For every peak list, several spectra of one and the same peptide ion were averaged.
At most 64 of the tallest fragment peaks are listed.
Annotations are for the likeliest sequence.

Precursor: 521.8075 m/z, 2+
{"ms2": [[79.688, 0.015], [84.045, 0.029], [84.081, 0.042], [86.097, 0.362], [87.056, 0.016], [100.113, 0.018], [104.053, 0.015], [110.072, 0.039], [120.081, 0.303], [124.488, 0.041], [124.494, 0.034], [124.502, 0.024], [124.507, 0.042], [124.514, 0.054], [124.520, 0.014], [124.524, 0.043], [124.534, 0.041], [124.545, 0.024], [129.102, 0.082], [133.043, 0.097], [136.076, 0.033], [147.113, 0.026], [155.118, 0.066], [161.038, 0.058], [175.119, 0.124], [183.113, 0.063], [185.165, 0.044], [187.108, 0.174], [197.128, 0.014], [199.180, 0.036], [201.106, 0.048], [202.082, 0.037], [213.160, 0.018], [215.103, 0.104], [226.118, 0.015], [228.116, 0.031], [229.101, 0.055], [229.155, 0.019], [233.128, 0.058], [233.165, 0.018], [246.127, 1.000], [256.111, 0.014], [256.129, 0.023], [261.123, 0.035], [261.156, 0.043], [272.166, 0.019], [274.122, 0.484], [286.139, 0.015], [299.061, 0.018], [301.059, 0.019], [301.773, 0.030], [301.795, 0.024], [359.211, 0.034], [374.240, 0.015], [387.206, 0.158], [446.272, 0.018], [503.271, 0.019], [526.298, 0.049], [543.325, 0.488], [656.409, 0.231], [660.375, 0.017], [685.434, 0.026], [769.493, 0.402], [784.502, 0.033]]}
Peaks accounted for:
mz,ion
175.119,y(1)
446.272,y(4)
543.325,y(5)
272.166,y(5)^2
656.409,y(6)
769.493,y(7)
274.122,b(2)
387.206,b(3)
526.298,y(5)-NH3
256.111,b(2)-H2O
133.043,a(1)
246.127,a(2)
359.211,a(3)
256.129,int PSA
86.097,Imm-L/I
Best match: C[+57.0215]IILPSALR
Reliability: firm, 99%
PTMs: carbamidomethylation on C1
Formula: C46H83N13O12S

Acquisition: The sample derives from Escherichia coli. For these spectra the fragmentation method was HCD.